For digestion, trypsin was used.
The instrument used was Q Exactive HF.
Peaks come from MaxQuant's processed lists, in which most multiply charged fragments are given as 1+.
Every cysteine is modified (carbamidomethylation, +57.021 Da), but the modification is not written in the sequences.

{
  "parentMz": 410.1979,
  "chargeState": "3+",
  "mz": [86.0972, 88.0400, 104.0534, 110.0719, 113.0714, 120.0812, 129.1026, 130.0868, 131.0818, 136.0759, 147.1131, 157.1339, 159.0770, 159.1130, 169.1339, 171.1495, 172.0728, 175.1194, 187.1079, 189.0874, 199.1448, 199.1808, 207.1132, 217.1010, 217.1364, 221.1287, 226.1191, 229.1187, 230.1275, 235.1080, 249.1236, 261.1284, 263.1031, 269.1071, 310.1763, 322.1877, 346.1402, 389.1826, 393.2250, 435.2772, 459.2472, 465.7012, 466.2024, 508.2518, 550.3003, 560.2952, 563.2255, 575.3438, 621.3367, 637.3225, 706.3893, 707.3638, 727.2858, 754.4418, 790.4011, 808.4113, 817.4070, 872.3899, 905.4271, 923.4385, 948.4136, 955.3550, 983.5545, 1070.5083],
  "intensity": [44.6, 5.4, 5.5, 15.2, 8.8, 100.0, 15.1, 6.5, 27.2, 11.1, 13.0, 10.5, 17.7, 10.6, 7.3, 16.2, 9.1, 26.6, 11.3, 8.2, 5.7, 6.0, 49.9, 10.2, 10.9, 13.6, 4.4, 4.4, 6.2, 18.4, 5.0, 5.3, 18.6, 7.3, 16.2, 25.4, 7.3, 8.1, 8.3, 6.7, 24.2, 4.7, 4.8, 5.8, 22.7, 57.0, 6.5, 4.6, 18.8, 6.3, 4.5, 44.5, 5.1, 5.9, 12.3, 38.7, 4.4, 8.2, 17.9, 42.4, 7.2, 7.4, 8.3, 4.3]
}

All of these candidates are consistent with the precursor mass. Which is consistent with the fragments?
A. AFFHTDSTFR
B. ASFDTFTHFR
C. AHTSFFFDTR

B. Matched b and y ions stand at 2 for A, 10 for B and 1 for C.

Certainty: 0.99
Ions assigned:
| m/z | ion |
|---|---|
| 88.04 | Imm-D |
| 110.07 | Imm-H |
| 120.08 | Imm-F |
| 131.08 | a2 |
| 159.08 | b2 |
| 175.12 | y1 |
| 207.11 | internal SF-CO |
| 221.13 | internal TF-CO |
| 230.13 | y3++ |
| 235.11 | internal SF |
| 249.12 | internal TF |
| 263.10 | internal FD |
| 322.19 | y2 |
| 459.25 | y3 |
| 560.30 | y4 |
| 707.36 | y5 |
| 790.40 | y6-H2O |
| 808.41 | y6 |
| 905.43 | y7-H2O |
| 923.44 | y7 |
| 1070.51 | y8 |